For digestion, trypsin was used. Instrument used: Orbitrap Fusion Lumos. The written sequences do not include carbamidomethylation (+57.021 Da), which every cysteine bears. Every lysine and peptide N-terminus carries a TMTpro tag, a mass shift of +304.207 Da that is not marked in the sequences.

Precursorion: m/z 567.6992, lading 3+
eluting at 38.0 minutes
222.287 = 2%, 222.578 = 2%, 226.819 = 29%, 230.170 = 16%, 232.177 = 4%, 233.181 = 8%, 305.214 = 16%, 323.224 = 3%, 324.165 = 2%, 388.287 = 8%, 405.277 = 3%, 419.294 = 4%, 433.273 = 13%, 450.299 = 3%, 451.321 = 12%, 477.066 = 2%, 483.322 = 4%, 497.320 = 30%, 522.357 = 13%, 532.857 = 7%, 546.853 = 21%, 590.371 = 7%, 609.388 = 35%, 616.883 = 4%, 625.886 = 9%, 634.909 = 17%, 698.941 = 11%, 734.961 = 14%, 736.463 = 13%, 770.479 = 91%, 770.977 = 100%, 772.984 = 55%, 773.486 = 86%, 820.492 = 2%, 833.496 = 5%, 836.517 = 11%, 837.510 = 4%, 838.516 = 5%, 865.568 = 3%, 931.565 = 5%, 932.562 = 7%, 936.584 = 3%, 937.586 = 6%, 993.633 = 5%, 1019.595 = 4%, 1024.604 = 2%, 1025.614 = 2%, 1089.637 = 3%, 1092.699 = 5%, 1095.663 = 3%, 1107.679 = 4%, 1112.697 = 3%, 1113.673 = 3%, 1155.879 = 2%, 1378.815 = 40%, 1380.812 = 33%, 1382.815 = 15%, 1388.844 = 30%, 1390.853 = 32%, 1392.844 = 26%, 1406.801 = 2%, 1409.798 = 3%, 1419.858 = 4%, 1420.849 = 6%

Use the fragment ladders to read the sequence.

The neutral mass is 1700.076 Da for the 3+ precursor at m/z 567.6992.

y series, read from the C-terminus, starting from water plus a proton (19.018):
y1 451.321: +432.303 = K(+304.21)
y2 522.357: +71.036 = A
y3 609.388: +87.031 = S
y5 836.517: +227.129 = tentatively A + R, or L/I + N, or Q + V, order unknown
The last y ion falls 864.57 short of MH+, which corresponds to tentatively K(+304.21) + Q, after taking off the terminal +304.21, order unknown

b series, reading in from the N-terminus, initial value a proton (1.007):
b1 433.273: +432.266 = Q with the terminal +304.21
b2 865.568: +432.295 = K(+304.21)
b3 993.633: +128.065 = Q
b4 1092.699: +99.066 = V
MH+ - H2O - last b ion: 590.37 = a gap of unknown composition

The matching sequence is QKQVSAK, which has a calculated mass of 1700.077 Da.

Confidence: very strong, 99%
Ions assigned: intact tag at 305.214, a1 at 405.277, b1 at 433.273, y1 at 451.321, b3++ at 497.320, y2 at 522.357, b4++ at 546.853, b5++ at 590.371, y3 at 609.388, b6-H2O++ at 616.883, b6++ at 625.886, y6++ at 634.909, y5 at 836.517, b2 at 865.568, b3 at 993.633, b4 at 1092.699